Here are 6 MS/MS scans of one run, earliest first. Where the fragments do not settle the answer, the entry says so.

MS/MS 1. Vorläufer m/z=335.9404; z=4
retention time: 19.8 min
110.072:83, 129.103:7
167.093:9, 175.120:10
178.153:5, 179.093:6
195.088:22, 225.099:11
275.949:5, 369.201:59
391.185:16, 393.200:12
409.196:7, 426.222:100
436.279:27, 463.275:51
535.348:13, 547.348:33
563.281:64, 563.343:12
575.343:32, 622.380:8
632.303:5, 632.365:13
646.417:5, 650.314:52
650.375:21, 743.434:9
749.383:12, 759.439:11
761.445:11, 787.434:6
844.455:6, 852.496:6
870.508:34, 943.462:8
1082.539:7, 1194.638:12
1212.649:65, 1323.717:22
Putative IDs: {"KLRGHVSHGHGR": 0.99}
Calculated mass: 1339.7334 Da; Bonds covered: 8 of 11; Species: Homo sapiens
Assignments: imm. H at 110.07, GH-CO internal at 167.09, y1 at 175.12, GH internal at 195.09, SH internal at 225.10, y3 at 369.20, y4-NH3 at 409.20, y4 at 426.22, y5 at 563.28, b5-NH3 at 575.34, y6-H2O at 632.30, y6 at 650.31, y7 at 749.38, b7-NH3 at 761.45, y9 at 943.46, y10-NH3 at 1082.54, y11-H2O at 1194.64, y11 at 1212.65

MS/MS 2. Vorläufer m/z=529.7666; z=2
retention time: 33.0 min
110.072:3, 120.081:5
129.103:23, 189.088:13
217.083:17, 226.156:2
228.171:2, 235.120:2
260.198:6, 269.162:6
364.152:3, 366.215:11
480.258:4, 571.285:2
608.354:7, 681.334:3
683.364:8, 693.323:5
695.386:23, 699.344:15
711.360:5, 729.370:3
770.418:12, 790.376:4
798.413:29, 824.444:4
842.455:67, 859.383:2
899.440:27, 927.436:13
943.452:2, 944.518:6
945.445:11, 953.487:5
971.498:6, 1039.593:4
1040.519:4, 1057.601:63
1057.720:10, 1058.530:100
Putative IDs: {"SEFSKNPHI": 0.99}
Calculated mass: 1057.5193 Da; Bonds covered: 8 of 8; Species: Homo sapiens
Assignments: imm. H at 110.07, imm. F at 120.08, a2 at 189.09, b2 at 217.08, y2 at 269.16, b3 at 364.15, y3 at 366.22, y4 at 480.26, y5 at 608.35, b6 at 693.32, y6 at 695.39, b7 at 790.38, y7-H2O at 824.44, y7 at 842.46, a8 at 899.44, b8 at 927.44, y8-H2O at 953.49, y8 at 971.50, precursor at 1058.53

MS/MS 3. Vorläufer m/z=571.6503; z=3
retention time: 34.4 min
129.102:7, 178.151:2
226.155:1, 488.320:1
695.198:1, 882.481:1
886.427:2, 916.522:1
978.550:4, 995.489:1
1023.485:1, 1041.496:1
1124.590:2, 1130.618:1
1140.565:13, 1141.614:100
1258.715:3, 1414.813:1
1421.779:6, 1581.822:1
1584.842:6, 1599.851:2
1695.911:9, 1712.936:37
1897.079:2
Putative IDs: {"KYYKVDENGKISRL": 0.90}
Calculated mass: 1711.9257 Da; Bonds covered: 6 of 13; Species: Homo sapiens
Assignments: y4 at 488.32, y8 at 916.52, b8-NH3 at 1023.49, y10 at 1130.62, y11 at 1258.72, y12 at 1421.78, y13 at 1584.84, precursor at 1712.94

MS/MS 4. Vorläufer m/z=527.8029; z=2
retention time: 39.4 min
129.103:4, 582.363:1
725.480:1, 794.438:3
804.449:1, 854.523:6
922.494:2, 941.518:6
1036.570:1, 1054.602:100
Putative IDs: {"AEERPRIAL": 0.90}
Calculated mass: 1053.5931 Da; Bonds covered: 2 of 8
Assignments: y6 at 725.48, y7 at 854.52, precursor at 1054.60

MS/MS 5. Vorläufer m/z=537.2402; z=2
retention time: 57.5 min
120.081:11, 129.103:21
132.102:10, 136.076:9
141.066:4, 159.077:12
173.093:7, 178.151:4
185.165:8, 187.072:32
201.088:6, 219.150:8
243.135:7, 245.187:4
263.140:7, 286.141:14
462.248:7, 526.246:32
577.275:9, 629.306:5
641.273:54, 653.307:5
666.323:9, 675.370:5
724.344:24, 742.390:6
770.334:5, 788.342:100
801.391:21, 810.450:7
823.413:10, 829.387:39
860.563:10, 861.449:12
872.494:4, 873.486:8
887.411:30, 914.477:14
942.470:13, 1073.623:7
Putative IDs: {"GEVFDFRGM[+15.9949]": 0.99}
Calculated mass: 1072.4648 Da; Bonds covered: 4 of 8; Species: Homo sapiens
Assignments: imm. F at 120.08, a2 at 159.08, b2 at 187.07, b3 at 286.14, y4-CH4SO at 462.25, y4 at 526.25, y5-CH4SO at 577.28, y5 at 641.27, y6-CH4SO at 724.34, y6-H2O at 770.33, y6 at 788.34, y7-CH4SO at 823.41, y7 at 887.41

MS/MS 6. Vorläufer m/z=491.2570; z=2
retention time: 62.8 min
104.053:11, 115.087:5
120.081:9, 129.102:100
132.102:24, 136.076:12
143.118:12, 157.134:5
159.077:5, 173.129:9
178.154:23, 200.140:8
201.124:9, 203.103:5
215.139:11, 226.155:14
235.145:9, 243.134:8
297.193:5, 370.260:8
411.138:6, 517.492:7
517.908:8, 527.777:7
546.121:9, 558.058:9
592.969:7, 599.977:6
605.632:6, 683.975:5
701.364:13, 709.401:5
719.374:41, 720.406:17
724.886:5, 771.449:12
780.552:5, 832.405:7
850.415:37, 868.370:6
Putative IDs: {"KETVGFGML": 0.80, "KALYENML": 0.05}
Assignments (best match): imm. M at 104.05, imm. F at 120.08, y1 at 132.10, b7-H2O at 701.36, b7 at 719.37, b8-H2O at 832.41, b8 at 850.42

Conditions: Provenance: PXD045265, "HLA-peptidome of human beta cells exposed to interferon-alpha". The sample was sourced from Homo sapiens. Sample details: strain: ECN90 beta-cell line; material: pancreatic beta cells; treatment: interferon-alpha; fraction: odd HPLC fractions pool. Enzyme: none (no digestion step). Instrument: Q Exactive HF.